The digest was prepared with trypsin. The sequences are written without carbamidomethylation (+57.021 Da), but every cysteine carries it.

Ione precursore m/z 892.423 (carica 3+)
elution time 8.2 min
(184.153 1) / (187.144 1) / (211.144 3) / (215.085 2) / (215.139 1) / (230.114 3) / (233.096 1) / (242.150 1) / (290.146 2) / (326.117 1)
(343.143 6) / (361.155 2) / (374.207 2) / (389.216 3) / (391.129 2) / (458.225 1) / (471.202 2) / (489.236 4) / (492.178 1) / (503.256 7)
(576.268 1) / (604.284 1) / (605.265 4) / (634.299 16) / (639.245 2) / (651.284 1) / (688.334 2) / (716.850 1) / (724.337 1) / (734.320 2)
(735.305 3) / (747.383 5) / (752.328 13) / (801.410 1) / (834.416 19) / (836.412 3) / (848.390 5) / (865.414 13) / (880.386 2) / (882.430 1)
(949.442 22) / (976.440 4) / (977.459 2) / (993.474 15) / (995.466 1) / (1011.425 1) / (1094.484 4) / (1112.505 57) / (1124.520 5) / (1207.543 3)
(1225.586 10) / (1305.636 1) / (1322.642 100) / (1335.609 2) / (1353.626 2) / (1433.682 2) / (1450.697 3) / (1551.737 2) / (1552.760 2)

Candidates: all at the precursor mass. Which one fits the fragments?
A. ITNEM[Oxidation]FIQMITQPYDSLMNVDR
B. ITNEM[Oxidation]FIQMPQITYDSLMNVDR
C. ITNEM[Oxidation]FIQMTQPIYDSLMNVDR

C
Matched b and y ions stand at 16 for A, 16 for B and 19 for C.

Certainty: 0.99
Fragment ions:
1322.642 y11
1112.505 y9
949.442 y8
834.416 y7
634.299 y5
993.474 b8
865.414 b7
752.328 b6
1225.586 y10
503.256 y4
343.143 int(QMT-H2O)
848.390 b7-NH3
747.383 y6
1124.520 b9
489.236 int(PIYD)
605.265 b5
976.440 b8-NH3
230.114 int(TQ)
211.144 int(PI)
1207.543 b10-H2O
735.305 b6-NH3
389.216 y3
290.146 y2
734.320 b6-H2O
361.155 int(QMT)
1353.626 b11
374.207 int(PIY)
215.085 int(MT-H2O)
688.334 b6-CH4SO
391.129 int(NEM[Oxidation])
1335.609 b11-H2O
1433.682 y12-NH3
1551.737 y13
724.337 a6
801.410 b7-CH4SO
187.144 a2
458.225 b4
242.150 int(IQ)
576.268 int(PIYDS)
492.178 int(TNEM[Oxidation])
716.850 y12-H2O(2+)
233.096 int(MT)
215.139 b2